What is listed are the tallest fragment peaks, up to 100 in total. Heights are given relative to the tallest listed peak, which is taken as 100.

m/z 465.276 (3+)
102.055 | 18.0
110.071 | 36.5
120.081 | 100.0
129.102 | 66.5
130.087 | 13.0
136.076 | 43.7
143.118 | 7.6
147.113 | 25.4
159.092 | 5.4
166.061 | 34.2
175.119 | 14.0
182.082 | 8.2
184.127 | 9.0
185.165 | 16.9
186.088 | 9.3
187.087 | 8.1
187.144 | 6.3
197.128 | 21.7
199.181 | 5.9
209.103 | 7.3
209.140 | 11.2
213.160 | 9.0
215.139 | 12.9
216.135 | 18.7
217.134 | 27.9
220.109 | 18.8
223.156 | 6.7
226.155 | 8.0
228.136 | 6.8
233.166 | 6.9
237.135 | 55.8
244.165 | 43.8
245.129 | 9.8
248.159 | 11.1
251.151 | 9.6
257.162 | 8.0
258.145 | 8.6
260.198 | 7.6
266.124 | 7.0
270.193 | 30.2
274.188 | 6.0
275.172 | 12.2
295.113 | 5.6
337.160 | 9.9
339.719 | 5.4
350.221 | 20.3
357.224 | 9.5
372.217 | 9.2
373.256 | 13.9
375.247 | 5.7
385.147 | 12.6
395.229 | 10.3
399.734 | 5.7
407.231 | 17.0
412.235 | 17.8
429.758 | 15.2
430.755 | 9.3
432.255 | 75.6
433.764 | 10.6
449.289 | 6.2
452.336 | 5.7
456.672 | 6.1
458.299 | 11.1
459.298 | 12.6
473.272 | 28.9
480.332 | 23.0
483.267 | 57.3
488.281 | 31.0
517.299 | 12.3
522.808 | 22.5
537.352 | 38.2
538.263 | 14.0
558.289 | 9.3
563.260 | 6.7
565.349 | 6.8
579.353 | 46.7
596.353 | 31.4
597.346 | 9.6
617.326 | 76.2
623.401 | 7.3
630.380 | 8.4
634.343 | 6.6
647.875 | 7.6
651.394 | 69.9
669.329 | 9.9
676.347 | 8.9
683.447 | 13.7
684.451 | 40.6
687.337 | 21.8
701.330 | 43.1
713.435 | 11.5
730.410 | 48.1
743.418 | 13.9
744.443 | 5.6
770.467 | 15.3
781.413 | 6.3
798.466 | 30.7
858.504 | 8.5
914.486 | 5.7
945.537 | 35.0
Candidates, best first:
1. VHLVSKIEDVVR: 0.99
Chemical formula: C62H108N18O18; Calculated monoisotopic mass: 1392.8089 Da; Backbone bonds with an ion: 11 of 11; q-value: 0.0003; Precursor neutral mass: 1392.806 Da; Order not shown by the fragments: none
Peak labels: imm(E) (102.055); imm(H) (110.071); y1 (175.119); a2 (209.140); b2 (237.135); y2-17 (257.162); y2 (274.188); b3 (350.221); y3 (373.256); y7(2+) (429.758); y11(3+) (432.255); b4 (449.289); y8(2+) (473.272); y4 (488.281); y9(2+) (522.808); y10(2+) (579.353); y5 (617.326); y11(2+) (647.875); y6 (730.410); y7 (858.504); y8 (945.537)
Likely interfering peptide: RIPLGNFIAHQK (3+, m/z 465.27): y1 (147.113); b2 (270.193); y2 (275.172); b4 (480.332); y4 (483.267); b5 (537.352); y5 (596.353); b6 (651.394); y6 (743.418); b7 (798.466); y8 (914.486)

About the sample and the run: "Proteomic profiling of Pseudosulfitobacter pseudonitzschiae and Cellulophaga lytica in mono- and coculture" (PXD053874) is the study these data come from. The study covers Cellulophaga lytica and Pseudosulfitobacter pseudonitzschiae. The study examines how coculture on agar affects the proteomes of the marine bacteria Pseudosulfitobacter pseudonitzschiae SW and Cellulophaga lytica PlyA2, which interact through microbial hitchhiking. Monocultures of each strain and cocultures were grown on rich marine agar, with four biological replicate plates per condition, and analysed by label-free shotgun proteomics. Sample conditions: material: cells from agar colonies; medium: RMAR agar (1.2% agar). Protease for the digest: trypsin. Setup: Orbitrap Exploris 480, HCD.